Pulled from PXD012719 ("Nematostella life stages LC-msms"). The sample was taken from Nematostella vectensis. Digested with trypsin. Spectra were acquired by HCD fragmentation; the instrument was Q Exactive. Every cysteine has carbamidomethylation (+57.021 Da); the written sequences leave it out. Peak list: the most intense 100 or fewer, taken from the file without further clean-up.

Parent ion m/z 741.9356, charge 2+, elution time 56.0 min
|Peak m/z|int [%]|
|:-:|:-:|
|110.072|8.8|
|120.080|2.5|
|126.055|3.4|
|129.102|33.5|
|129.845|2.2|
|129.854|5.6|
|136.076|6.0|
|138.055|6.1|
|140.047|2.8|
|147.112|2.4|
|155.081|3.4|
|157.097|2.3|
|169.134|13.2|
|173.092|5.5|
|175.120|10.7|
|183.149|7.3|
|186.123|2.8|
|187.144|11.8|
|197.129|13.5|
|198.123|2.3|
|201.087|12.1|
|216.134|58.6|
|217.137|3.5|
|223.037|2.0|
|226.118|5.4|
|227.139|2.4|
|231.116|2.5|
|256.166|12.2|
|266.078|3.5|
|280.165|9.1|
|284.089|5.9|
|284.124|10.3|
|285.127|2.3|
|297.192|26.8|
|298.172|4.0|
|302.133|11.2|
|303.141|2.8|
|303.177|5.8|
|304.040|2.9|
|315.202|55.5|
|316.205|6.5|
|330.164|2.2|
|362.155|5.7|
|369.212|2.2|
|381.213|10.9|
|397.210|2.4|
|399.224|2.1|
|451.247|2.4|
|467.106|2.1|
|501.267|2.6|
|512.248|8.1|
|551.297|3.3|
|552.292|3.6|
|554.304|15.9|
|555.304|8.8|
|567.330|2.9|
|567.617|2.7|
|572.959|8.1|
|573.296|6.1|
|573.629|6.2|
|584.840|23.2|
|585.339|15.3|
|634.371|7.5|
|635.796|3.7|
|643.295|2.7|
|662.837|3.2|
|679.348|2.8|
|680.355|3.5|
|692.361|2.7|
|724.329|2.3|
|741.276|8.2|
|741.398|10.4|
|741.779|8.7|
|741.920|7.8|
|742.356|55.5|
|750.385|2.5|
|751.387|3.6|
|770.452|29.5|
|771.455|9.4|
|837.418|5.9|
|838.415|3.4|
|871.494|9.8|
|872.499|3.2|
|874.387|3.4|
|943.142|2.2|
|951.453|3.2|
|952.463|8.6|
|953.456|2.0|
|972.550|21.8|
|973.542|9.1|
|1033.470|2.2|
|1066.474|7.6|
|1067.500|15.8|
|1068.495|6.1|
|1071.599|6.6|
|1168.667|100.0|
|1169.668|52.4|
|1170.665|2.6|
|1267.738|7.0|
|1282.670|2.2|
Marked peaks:
m/z 175.120: y1+
m/z 770.452: y7+
m/z 871.494: y8+
m/z 972.550: y9+
m/z 1168.667: y11+
m/z 584.840: y11++
m/z 1267.738: y12+
m/z 634.371: y12++
m/z 216.134: b2+
m/z 315.202: b3+
m/z 198.123: b2-H2O+
m/z 297.192: b3-H2O+
m/z 298.172: b3-NH3+
m/z 169.134: int(VP-CO)
m/z 197.129: int(VP)
m/z 399.224: int(PVTT)
m/z 217.137: b2+ iso1
m/z 316.205: b3+ iso1
m/z 585.339: y11++ iso1
m/z 771.455: y7+ iso1
m/z 872.499: y8+ iso1
m/z 1169.668: y11+ iso1
m/z 1170.665: y11+ iso2
Putative peptide: SKVPVTTPALTVNR (very high, 99%)
Modified residues: none; Formula: C65H115N19O20; Calculated mass: 1481.8566 Da; Error: +0.0 ppm; Intensity explained: 49%; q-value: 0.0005; Source protein: Uncharacterized protein (NEMVEDRAFT_v1g188937, A7SEN0); Location: 77-90; Species: Nematostella vectensis; Measured neutral mass: 1481.857 Da